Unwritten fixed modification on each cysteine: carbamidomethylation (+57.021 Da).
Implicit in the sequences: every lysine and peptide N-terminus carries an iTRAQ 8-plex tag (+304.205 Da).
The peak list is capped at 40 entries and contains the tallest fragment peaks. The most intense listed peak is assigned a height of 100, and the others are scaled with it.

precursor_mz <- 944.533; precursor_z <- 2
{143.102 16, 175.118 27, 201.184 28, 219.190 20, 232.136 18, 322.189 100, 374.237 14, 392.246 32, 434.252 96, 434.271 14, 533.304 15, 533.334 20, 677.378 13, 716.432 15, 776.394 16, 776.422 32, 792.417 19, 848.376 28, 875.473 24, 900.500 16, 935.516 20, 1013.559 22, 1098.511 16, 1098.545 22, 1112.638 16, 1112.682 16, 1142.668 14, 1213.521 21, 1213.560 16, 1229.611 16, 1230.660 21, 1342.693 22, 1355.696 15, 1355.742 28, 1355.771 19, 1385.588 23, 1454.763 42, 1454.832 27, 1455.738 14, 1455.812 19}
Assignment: EVNEVIQNPATITR 0.99
Theoretical neutral mass: 1887.0368 Da; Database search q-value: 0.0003; From protein: RBR-type E3 ubiquitin transferase (ARIH1, A0ABI7Z1J1); Species: Felis catus; Neutral mass: 1887.051 Da; Order taken from the database: N3-E4, Q7-N8, P9-T13
Assignments:
{143.102 16 <?>, 175.118 27 <y1>, 201.184 28 <?>, 219.190 20 <?>, 232.136 18 <?>, 322.189 100 <?>, 374.237 14 <?>, 392.246 32 <?>, 434.252 96 <b1>, 434.271 14 <?>, 533.304 15 <?>, 533.334 20 <?>, 677.378 13 <?>, 716.432 15 <?>, 776.394 16 <?>, 776.422 32 <b4>, 792.417 19 <?>, 848.376 28 <?>, 875.473 24 <b5>, 900.500 16 <y8>, 935.516 20 <p-H2O++>, 1013.559 22 <y9>, 1098.511 16 <?>, 1098.545 22 <?>, 1112.638 16 <y10>, 1112.682 16 <?>, 1142.668 14 <?>, 1213.521 21 <?>, 1213.560 16 <?>, 1229.611 16 <?>, 1230.660 21 <b8>, 1342.693 22 <?>, 1355.696 15 <?>, 1355.742 28 <y12>, 1355.771 19 <?>, 1385.588 23 <?>, 1454.763 42 <?>, 1454.832 27 <?>, 1455.738 14 <?>, 1455.812 19 <?>}

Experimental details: Sample organism: Felis catus. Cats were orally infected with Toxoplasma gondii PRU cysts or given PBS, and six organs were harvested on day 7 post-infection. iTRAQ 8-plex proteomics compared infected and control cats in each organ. Sample conditions: time: 7 days post-infection. Proteolysis: trypsin. Recorded on TripleTOF 5600.